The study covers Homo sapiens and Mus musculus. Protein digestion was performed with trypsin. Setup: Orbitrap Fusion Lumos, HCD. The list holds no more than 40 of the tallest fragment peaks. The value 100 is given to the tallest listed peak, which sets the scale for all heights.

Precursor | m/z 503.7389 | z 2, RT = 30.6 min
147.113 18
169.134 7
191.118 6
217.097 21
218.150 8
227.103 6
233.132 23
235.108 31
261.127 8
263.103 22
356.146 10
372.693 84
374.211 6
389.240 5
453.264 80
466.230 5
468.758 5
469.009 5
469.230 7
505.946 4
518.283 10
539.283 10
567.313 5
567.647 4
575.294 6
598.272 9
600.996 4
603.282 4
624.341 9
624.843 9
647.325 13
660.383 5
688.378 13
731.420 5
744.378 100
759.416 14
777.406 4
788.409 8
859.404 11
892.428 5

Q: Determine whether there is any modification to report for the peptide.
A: None.

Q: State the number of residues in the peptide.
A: The peptide has 8 residues.

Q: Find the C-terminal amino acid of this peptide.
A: That is lysine (K).

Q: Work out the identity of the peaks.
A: 147.113 -> y(1)+ +K; 389.240 -> y(3)+ +LE; 518.283 -> y(4)+ +E; 647.325 -> y(5)+ +E; 744.378 -> y(6)+ +P; 372.693 -> y(6)++; 859.404 -> y(7)+ +D; 263.103 -> b(2)+ +FD; 235.108 -> a(2)+; 227.103 -> internal-PE; 356.146 -> internal-PEE; 469.230 -> internal-PEEL; 598.272 -> internal-PEELE

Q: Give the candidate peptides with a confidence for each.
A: {"FDPEELEK": "near certain, 99%"}

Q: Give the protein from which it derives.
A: NEDD4-binding protein 2-like 2 (N4BP2L2, Q92802, Homo sapiens), residues 510 to 517 (shared; other genes: 1).

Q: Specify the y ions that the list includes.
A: y1, y3, y4, y5, y6 and y7.

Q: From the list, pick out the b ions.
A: b2.